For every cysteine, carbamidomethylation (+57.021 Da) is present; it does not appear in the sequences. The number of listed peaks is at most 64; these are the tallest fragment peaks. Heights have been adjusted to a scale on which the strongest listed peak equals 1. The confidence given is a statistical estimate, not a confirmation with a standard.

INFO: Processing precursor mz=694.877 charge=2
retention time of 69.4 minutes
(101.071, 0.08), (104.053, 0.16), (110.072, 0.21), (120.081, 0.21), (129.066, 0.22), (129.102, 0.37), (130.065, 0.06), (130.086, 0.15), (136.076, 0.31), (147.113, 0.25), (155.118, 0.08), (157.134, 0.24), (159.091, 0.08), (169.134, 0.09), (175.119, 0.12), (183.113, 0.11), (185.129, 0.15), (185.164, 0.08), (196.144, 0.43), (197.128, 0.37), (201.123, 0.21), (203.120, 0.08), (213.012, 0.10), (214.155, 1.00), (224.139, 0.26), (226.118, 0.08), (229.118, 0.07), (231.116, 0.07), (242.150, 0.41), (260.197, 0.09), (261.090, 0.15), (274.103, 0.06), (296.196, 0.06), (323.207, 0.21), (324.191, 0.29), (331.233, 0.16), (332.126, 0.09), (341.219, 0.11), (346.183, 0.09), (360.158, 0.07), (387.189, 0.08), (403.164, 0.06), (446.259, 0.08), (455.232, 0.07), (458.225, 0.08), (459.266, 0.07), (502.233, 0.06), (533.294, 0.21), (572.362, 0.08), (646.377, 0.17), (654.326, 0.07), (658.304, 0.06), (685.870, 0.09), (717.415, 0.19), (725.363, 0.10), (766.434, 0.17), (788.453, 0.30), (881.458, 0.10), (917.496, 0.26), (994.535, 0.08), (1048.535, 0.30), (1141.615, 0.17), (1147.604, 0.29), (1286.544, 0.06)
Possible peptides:
- QIVMEAALSDAIK (prob. 0.99)
PTMs: none
Formula: C60H105N15O20S
Calculated mass: 1387.7381 Da
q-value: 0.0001
Peak labels: 214.16 is a2, 242.15 is b2, 129.10 is y1-18, 1048.54 is y10, 788.45 is y8, 324.19 is b3-17, 1147.60 is y11, 224.14 is b2-18, 917.50 is y9, 147.11 is y1, 157.13 is internal AL-28, 533.29 is y5, 201.12 is internal LS, 323.21 is b3-18, 717.42 is y7, 646.38 is y6, 331.23 is y3, 104.05 is immonium M, 261.09 is internal ME, 130.09 is y1-17, 185.13 is internal AL, 341.22 is b3, 183.11 is internal LS-18, 725.36 is b7-18, 332.13 is internal MEA, 685.87 is p-18^2, 260.20 is y2, 387.19 is internal ALSD, 203.12 is internal VM-28, 101.07 is a1, 446.26 is y4, 231.12 is internal VM, 455.23 is b4-17, 360.16 is internal VME, 654.33 is b6-18, 274.10 is internal SDA, 403.16 is internal MEAA

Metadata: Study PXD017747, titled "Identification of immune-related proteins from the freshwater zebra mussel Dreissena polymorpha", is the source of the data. The biological material was derived from Dreissena polymorpha. Proteolysis was carried out with trypsin. Mass spectrometer: Q Exactive HF.